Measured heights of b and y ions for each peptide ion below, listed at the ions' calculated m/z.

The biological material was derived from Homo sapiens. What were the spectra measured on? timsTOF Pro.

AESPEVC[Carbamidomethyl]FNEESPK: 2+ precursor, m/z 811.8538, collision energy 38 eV
331.198	543	y3
514.214	529	b5
703.326	683	y6
773.313	478	b7
850.394	999	y7
1010.425	529	y8
1109.493	257	y9
1238.536	632	y10
1335.589	816	y11
1422.621	514	y12

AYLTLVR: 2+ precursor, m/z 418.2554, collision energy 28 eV
387.271	259	y3
449.239	86	b4
488.319	717	y4
601.403	999	y5
764.466	270	y6

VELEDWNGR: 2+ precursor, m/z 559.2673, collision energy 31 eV
229.118	122	b2
232.140	83	y2
342.202	77	b3
346.183	158	y3
471.245	76	b4
532.263	413	y4
586.272	85	b5
647.290	535	y5
772.351	31	b6
776.332	999	y6
889.416	709	y7
1018.459	465	y8

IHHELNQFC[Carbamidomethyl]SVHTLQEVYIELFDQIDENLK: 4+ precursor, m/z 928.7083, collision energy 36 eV
503.282	749	y4
617.819	999	y10++
618.309	608	y5
731.393	458	y6
859.452	216	y7
974.479	924	y8
987.468	624	b16++
1037.002	741	b17++
1118.534	791	b18++
1121.547	341	y9
1175.076	616	b19++
1234.631	782	y10
1239.597	608	b20++
1363.674	433	y11

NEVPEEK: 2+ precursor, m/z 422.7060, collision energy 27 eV
244.093	999	b2
276.155	889	y2
405.198	834	y3
502.251	532	y4
601.319	651	y5

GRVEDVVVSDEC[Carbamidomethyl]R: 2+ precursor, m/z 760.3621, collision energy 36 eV
335.150	317	y2
464.192	354	y3
557.268	349	b5
666.251	529	y5
755.405	497	b7
854.473	338	b8
941.505	317	b9
963.456	999	y8
1056.532	344	b10
1078.483	270	y9
1207.526	360	y10

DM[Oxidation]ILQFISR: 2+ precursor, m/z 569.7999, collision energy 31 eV
262.151	711	y2
375.235	563	y3
376.154	999	b3
489.238	798	b4
522.303	986	y4
650.362	986	y5
763.446	932	y6
876.530	583	y7

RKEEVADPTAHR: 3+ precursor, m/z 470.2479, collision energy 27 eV
272.148	543	b4++
291.161	262	y5++
383.215	531	y3
484.263	999	y4
513.764	244	b9++
543.289	743	b4
581.315	937	y5
642.357	431	b5
696.342	381	y6
713.394	805	b6
767.379	656	y7
828.421	618	b7

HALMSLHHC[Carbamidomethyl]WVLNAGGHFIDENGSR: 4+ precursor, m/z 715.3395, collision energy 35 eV
433.215	500	y4
464.235	740	b8++
540.260	307	b5
544.250	120	b9++
562.258	379	y5
637.289	969	b10++
653.344	493	b6
677.285	409	y6
686.824	439	b11++
743.855	566	y14++
790.369	439	y7
790.403	385	b7
800.387	433	b13++
835.906	879	b14++
886.429	457	y16++
892.927	728	b16++
937.437	620	y8
966.445	427	y17++
1034.974	391	y18++
1149.046	999	b20++
1188.539	602	y11
1373.619	301	y13

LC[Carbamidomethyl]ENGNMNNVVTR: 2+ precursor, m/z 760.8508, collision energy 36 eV
274.122	589	b2
375.235	425	y3
474.303	626	y4
574.229	858	b5
588.346	604	y5
702.389	999	y6
833.430	373	y7
947.473	410	y8
1004.494	567	y9
1047.398	447	b9

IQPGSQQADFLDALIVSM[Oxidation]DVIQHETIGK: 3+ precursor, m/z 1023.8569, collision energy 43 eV
242.150	659	b2
317.218	514	y3
463.259	507	y8++
684.367	478	y6
687.340	326	y12++
736.874	999	y13++
812.426	232	y7
925.510	500	y8
1024.579	847	y9
1130.580	528	y20++
1139.605	695	y10
1294.157	557	y23++
1371.654	319	b13
1414.710	405	y26++

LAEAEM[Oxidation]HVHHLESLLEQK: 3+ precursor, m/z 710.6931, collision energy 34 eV
548.803	999	y9++
617.333	758	y10++
642.811	972	b11++
798.345	651	b7
807.391	660	b14++
863.933	865	b15++
897.413	490	b8
973.475	812	y16++
1008.994	830	y17++
1096.600	223	y9
1233.659	687	y10

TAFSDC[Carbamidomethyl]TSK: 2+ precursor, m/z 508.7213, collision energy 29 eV
234.145	482	y2
335.193	624	y3
495.223	228	y4
610.250	46	y5
697.282	999	y6
844.351	857	y7
915.388	431	y8